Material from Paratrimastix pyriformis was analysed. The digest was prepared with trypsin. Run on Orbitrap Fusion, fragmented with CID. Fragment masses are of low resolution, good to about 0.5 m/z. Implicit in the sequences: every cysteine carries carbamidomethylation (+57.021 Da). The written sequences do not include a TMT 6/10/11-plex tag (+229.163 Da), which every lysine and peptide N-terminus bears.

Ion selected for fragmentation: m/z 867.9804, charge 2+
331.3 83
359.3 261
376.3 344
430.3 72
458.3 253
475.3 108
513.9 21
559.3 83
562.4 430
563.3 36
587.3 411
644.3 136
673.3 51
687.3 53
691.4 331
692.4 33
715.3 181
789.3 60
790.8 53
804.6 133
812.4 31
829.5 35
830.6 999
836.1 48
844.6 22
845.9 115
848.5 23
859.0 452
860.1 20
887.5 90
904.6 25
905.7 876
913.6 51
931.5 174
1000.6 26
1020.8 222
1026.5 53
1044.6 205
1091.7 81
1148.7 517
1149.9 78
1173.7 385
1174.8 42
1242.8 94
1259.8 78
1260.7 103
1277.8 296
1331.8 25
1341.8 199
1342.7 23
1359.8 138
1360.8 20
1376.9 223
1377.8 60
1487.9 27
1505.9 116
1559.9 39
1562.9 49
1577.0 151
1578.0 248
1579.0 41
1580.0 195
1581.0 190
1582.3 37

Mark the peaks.
y1 +K 376.3, y2 +V 475.3, y3 +S 562.4, y4 +E 691.4, y5 +I 804.6, y6 +T 905.7, y7 +D 1020.8, y8 +A 1091.7, y9 +G 1148.7, y10 +E 1277.8, y11 +V 1376.9, b1 +E 359.3, b2 +V 458.3, b3 +E 587.3, b4 +G 644.3, b5 +A 715.3, b6 +D 830.6, b7 +T 931.5, b8 +I 1044.6, b9 +E 1173.7, b10 +S 1260.7, b11 +V 1359.8, y4-H2O 673.3, y6-H2O 887.5, y10-H2O 1259.8, b6-H2O 812.4, b7-H2O 913.6, b8-H2O 1026.5, b10-H2O 1242.8, b11-H2O 1341.8, a1 331.3, a2 430.3, a3 559.3, a5 687.3, a11 1331.8, prec-H2O++ 859.0, y3 M+1 563.3, y4 M+1 692.4, y9 M+1 1149.9, b9 M+1 1174.8, b11-H2O M+1 1342.7, b11 M+1 1360.8, y11 M+1 1377.8

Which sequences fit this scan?
EVEGADTIESVK
Confidence: secure, 99%